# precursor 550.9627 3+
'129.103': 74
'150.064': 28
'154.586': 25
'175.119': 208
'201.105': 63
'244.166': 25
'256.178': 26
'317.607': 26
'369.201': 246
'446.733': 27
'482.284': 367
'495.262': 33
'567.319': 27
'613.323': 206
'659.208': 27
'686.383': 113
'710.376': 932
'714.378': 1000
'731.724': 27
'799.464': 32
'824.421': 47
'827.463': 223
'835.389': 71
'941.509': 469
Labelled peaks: 714.378 b6+; 710.376 y6+; 941.509 b8+; 482.284 y4+; 369.201 y3+; 827.463 b7+; 175.119 y1+; 613.323 y5+; 686.383 a6+; 824.421 y7+; 799.464 a7+; 567.319 b5-H2O+; 256.178 b2+
Hits:
- VRELSEINPMLGHR 0.99
Elemental formula: C70H119N23O21S | Precursor error: -0.5 ppm | Intensity explained: 90% | Bonds covered: 8 of 13 | Organism: Nitrososphaera viennensis | Neutral mass: 1649.866 Da | Order not shown by the fragments: V1-R2, E3-E6, G12-H13

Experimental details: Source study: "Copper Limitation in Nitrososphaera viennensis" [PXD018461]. In terms of species, the sample is from Nitrososphaera viennensis EN76. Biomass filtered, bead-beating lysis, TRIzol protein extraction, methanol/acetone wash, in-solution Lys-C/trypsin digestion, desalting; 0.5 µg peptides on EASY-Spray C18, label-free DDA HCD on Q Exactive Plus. Conditions of this sample: strain: EN76; material: cells; treatment: copper limitation (TETA chelator); time: 13 days; extract: TRIzol protein extract. The proteins underwent trypsin digestion. Mass spectrometer used: Q Exactive Plus. Processing: isotope clusters collapsed and converted to charge 1; other peaks left as measured.